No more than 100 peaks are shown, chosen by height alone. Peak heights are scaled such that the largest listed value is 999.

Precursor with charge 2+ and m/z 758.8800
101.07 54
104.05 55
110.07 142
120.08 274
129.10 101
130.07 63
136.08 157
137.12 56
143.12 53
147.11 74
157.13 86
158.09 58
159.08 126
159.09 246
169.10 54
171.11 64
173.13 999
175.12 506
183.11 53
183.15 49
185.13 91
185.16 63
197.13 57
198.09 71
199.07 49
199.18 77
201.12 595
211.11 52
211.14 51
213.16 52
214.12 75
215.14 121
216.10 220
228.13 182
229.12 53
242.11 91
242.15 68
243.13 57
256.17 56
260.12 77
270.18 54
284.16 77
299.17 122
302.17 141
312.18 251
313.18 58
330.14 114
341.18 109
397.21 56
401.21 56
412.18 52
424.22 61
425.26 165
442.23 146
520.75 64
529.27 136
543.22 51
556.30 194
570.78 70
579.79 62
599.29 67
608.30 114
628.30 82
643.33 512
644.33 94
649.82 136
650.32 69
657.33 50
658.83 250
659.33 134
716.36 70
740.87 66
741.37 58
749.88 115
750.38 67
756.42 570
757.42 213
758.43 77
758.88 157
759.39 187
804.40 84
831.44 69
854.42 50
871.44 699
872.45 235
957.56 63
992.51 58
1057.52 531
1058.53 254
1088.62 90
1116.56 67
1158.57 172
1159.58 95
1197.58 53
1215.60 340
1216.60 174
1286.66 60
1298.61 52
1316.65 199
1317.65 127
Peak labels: a2 (173.13); y7 (871.44); b2 (201.12); y6 (756.42); y8 (1057.52); y5 (643.33); y1 (175.12); y10 (1215.60); y8+i (1058.53); y2 (312.18); y11^2 (658.83); imm(W) (159.09); y7+i (872.45); y6+i (757.42); y11 (1316.65); y4 (556.30); p^2+i (759.39); y10+i (1216.60); y9 (1158.57); y3 (425.26); p^2 (758.88); b5-H2O (442.23); imm(H) (110.07); b3 (302.17); y11-H2O^2 (649.82); y8^2 (529.27); y11^2+i (659.33); y11+i (1317.65); internal TG (159.08); internal LT (215.14); y10^2 (608.30); b4-H2O (341.18); y9+i (1159.58); y5+i (644.33); b6-H2O (628.30); b3-H2O (284.16); y9-H2O^2 (570.78); y11-H2O^2+i (650.32); y10-H2O^2 (599.29); y8-NH3^2 (520.75); y9^2 (579.79); y2+i (313.18); y1-NH3 (158.09); internal LT-H2O (197.13); imm(M) (104.05); b2-H2O (183.11); internal DL (229.12); y10-H2O (1197.58); y7-NH3 (854.42)
Suggested sequence: SLTGTWDLSMLHR [99%]
PTMs: none
Chemical formula: C66H105N19O20S
Error: -3.3 ppm
Intensity explained: 71%
Backbone bonds with an ion: 11 of 12
Taxon: Homo sapiens
Measured neutral mass: 1515.745 Da

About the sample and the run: The sample is from Homo sapiens. Experimental condition: material: prostate tissue, formalin-fixed paraffin-embedded; method: Super-SILAC spike-in standard, SAX fractionation, Q Exactive; extract: whole cell protein extract, FASP digest. Proteolysis was carried out with trypsin. For these spectra the fragmentation method was HCD.